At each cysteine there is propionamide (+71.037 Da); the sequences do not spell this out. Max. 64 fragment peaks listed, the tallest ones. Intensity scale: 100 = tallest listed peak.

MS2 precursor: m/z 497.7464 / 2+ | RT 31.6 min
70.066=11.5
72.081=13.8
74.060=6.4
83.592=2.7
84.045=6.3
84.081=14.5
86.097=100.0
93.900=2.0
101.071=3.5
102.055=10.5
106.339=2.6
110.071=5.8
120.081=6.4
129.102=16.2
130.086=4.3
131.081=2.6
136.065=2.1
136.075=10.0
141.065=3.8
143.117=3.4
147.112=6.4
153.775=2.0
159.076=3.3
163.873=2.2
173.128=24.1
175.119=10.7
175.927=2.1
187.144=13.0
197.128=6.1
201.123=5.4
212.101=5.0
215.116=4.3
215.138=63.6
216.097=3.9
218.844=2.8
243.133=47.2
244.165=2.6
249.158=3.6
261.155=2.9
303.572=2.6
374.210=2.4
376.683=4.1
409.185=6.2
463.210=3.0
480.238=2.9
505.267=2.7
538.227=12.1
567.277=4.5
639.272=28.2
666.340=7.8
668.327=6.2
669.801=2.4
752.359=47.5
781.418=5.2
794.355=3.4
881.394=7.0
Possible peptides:
* LELTEM[Dioxidation]AR	90%
Modifications: dioxidation on M6
Elemental formula: C40H71N11O16S
Calculated monoisotopic mass: 993.4801 Da
Matched intensity: 60%
Cleavages seen: 6 of 7
Precursor neutral mass: 993.478 Da
Order not fixed by the main ion series: M6-A7
Fragment assignments:
70.066=11.5 ?
72.081=13.8 ?
74.060=6.4 imm T
83.592=2.7 ?
84.045=6.3 imm E-H2O
84.081=14.5 ?
86.097=100.0 imm L/I
93.900=2.0 ?
101.071=3.5 ?
102.055=10.5 imm E
106.339=2.6 ?
110.071=5.8 ?
120.081=6.4 ?
129.102=16.2 ?
130.086=4.3 ?
131.081=2.6 ?
136.065=2.1 ?
136.075=10.0 ?
141.065=3.8 ?
143.117=3.4 ?
147.112=6.4 ?
153.775=2.0 ?
159.076=3.3 ?
163.873=2.2 ?
173.128=24.1 ?
175.119=10.7 y1
175.927=2.1 ?
187.144=13.0 ?
197.128=6.1 ?
201.123=5.4 ?
212.101=5.0 ?
215.116=4.3 ?
215.138=63.6 a2
216.097=3.9 ?
218.844=2.8 ?
243.133=47.2 b2
244.165=2.6 ?
249.158=3.6 ?
261.155=2.9 ?
303.572=2.6 ?
374.210=2.4 ?
376.683=4.1 y6 2+
409.185=6.2 y3
463.210=3.0 ?
480.238=2.9 ?
505.267=2.7 ?
538.227=12.1 y4
567.277=4.5 ?
639.272=28.2 y5
666.340=7.8 ?
668.327=6.2 ?
669.801=2.4 ?
752.359=47.5 y6
781.418=5.2 ?
794.355=3.4 ?
881.394=7.0 y7

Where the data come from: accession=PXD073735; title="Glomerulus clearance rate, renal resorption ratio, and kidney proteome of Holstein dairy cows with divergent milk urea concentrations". The sample originates from Bos taurus. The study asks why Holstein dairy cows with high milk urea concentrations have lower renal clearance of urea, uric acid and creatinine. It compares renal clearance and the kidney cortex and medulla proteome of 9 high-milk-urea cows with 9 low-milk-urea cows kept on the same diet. The proteins had been digested by trypsin. Measurements were performed with Q Exactive HF as the instrument.